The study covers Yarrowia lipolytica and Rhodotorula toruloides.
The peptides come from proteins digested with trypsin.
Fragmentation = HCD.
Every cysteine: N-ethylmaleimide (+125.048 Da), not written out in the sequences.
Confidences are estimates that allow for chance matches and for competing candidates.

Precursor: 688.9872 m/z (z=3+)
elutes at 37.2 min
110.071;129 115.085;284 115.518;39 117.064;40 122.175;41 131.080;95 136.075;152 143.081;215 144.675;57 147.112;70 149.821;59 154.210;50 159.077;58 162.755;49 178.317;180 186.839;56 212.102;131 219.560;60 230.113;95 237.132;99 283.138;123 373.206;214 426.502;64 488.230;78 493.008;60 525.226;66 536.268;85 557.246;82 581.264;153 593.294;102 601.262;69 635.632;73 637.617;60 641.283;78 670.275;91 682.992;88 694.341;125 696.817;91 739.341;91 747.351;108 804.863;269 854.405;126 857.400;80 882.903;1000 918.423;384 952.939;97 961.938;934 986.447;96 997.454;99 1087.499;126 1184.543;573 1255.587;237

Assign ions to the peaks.
y1 147.112
y4 536.268
y5 593.294
y6 694.341
y7 857.400
y8 986.447
y9 1087.499
y10 1184.543
y11 1255.587
y12++ 696.817
y13++ 747.351
y14++ 804.863
y15++ 854.405
y16++ 882.903
y17++ 918.423
y18++ 961.938
y19++ 997.454
b2 143.081
b3 230.113
y18-H2O++ 952.939
b3-H2O 212.102
b4-H2O 283.138
a2 115.085
precursor-H2O+++ 682.992
internal AS-CO 131.080
internal AS 159.077
Imm-H 110.071
Imm-Y 136.075

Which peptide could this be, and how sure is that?
AASAGVDTHAPTEYTGPEYK (0.99)

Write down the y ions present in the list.
y1, y4, y5, y6, y7, y8, y9, y10, y11, y12, y13, y14, y15, y16, y17, y18 and y19.

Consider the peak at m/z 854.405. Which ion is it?
It is y15++ at m/z 854.405: the last 15 residues (VDTHAPTEYTGPEYK), charge 2+.

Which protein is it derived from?
Pre-mRNA-processing factor 19 (FGENESH: predicted gene_1.769, A0A0K3C7T7, Rhodotorula toruloides), residues 1036 to 1055 (not unique: other genes encoding it, 2).